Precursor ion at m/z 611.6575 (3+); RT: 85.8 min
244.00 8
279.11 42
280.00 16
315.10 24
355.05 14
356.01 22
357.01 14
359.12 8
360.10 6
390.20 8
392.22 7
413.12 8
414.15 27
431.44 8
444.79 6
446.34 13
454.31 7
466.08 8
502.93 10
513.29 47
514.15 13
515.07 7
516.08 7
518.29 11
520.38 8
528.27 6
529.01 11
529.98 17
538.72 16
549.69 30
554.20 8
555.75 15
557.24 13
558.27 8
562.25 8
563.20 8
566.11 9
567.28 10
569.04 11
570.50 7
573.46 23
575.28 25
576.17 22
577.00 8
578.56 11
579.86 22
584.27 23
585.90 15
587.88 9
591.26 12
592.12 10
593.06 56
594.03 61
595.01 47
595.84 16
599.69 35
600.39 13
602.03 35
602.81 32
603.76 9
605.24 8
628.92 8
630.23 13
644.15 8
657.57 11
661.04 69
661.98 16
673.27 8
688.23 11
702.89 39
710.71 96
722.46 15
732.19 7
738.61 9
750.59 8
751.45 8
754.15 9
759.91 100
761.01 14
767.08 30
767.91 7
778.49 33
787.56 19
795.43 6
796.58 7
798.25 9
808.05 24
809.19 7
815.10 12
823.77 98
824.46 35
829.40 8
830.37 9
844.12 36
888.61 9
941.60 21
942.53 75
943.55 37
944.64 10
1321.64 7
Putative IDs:
- DAGAVVPTSFEALESVIK | 99%
Modified residues: none
Elemental formula: C82H133N19O28
Error: -3.3 ppm
Explained intensity: 35%
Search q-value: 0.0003
Measured neutral mass: 1831.951 Da
Residues the ladder does not order: D1-A2, P7-T8, E11-A12
What each peak is: b3 at 244.00, b4 at 315.10, y3 at 359.12, b5 at 414.15, y8++ at 444.79, y4 at 446.34, b6 at 513.29, b6 isotope at 514.15, y9++ at 518.29, y10++ at 562.25, b12++ at 573.46, y5 at 575.28, y12++ at 661.04, y13++ at 710.71, y14++ at 759.91, b16-H2O++ at 778.49, b16++ at 787.56, y15++ at 795.43, y16-H2O++ at 815.10, y16++ at 823.77, b17++ at 844.12, y8 at 888.61

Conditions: The peptides result from digestion with trypsin. The data were collected using CID fragmentation. Fragments were measured at unit resolution, so match them within 0.5 m/z.